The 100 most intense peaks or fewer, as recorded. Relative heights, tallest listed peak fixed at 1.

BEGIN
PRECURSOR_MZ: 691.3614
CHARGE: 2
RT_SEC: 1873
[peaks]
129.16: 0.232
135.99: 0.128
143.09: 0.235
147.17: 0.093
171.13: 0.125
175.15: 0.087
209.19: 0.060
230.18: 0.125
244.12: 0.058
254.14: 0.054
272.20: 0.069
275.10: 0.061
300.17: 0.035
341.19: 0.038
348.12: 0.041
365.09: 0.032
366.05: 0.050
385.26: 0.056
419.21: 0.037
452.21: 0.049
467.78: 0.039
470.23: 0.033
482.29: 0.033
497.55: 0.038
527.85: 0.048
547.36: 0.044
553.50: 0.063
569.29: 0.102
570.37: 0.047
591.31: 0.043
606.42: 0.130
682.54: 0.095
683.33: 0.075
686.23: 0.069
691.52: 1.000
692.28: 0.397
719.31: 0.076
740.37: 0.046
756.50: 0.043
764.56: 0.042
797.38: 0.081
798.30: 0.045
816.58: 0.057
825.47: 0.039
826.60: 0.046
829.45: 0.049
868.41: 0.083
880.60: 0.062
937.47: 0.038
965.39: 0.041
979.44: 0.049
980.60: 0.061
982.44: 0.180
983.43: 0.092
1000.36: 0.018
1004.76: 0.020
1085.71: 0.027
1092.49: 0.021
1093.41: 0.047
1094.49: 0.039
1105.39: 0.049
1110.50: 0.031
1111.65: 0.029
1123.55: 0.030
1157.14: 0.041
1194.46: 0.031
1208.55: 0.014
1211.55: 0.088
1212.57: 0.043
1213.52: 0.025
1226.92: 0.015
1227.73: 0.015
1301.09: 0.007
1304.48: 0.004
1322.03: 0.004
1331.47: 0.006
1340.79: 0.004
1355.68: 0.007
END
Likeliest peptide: GITQNALDYMKK
Estimated confidence: 0.98
Modified residues: none
Elemental formula: C60H100N16O19S
Monoisotopic mass: 1380.7071 Da
Bonds covered: 8 of 11
Organism: Mus musculus
Precursor neutral mass: 1380.708 Da
Ions assigned:
a2	143.09
y1-H2O	129.16
y8	982.44
y10^2	606.42
immonium Y	135.99
b2	171.13
y4	569.29
precursor-H2O^2	682.54
y1	147.17
y8 M+1	983.43
y10	1211.55
y7	868.41
y6	797.38
b3	272.20
y2	275.10
a3	244.12
b3-H2O	254.14
y4 M+1	570.37
y6 M+1	798.30
y10 M+1	1212.57
y8-NH3	965.39
y9	1110.50
y9-H2O	1092.49

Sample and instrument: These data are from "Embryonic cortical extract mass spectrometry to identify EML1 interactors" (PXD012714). Sample: Mus musculus. The sample: strain: Swiss; material: embryonic cerebral cortex lysate; time: embryonic day 13.5; extract: Strep-Tactin pull-down, on-bead tryptic digest. Proteins were proteolysed with trypsin. The spectra come from Orbitrap Fusion, and fragmentation was by HCD. Fragments were measured at unit resolution, so match them within 0.5 m/z.